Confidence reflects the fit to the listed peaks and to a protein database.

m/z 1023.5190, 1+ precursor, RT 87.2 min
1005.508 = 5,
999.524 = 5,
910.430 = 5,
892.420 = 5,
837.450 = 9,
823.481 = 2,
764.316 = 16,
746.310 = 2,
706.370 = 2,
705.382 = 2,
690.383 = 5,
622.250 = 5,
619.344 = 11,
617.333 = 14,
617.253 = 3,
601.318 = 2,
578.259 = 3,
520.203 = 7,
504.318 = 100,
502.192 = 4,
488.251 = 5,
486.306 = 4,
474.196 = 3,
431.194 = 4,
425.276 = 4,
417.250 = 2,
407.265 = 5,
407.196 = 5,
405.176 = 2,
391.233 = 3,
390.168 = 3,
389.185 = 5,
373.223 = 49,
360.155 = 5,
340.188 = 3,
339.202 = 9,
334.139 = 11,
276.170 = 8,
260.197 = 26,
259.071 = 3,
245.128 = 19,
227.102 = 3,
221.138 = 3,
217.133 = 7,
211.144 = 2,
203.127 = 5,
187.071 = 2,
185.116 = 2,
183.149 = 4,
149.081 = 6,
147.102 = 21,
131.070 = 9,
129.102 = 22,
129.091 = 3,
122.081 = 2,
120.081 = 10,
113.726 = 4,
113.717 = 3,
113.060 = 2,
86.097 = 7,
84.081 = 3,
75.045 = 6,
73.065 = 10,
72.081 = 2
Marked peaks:
mz,ion
260.197,y2 +KL
407.265,y3 +F
504.318,y4 +P
619.344,y5 +D
690.383,y6 +A
837.450,y7 +F
187.071,b2 +GE
334.139,b3 +F
405.176,b4 +A
520.203,b5 +D
617.253,b6 +P
892.420,b8 +FK
486.306,y4-H2O
502.192,b5-H2O
746.310,b7-H2O
1005.508,parent-H2O
217.133,internal PF-CO
245.128,internal PF
276.170,internal FK
360.155,internal DPF
373.223,internal PFK
431.194,internal FADP
488.251,internal DPFK
84.081,immonium K-NH3
86.097,immonium L/I
120.081,immonium F
Proposed peptide: GEFADPFKL (99%)
Modifications: none; Calculated mass: 1022.5073 Da; Share of listed intensity explained: 61%; Bond coverage: 7 of 8; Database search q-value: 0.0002; Organism: Homo sapiens; Observed mass: 1022.512 Da; Order taken from the database: G1-E2

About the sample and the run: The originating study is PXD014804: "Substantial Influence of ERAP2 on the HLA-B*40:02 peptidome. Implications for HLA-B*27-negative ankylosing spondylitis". The sample was taken from Homo sapiens. Conditions of this sample: strain: HMy2.C1R transfected with HLA-B*40:02; material: B lymphoblastoid cells; extract: HLA class I-bound peptides (W6/32 immunoaffinity, acid elution). No protease step here; the peptides were measured undigested. The instrument was Q Exactive, and the fragmentation method was HCD.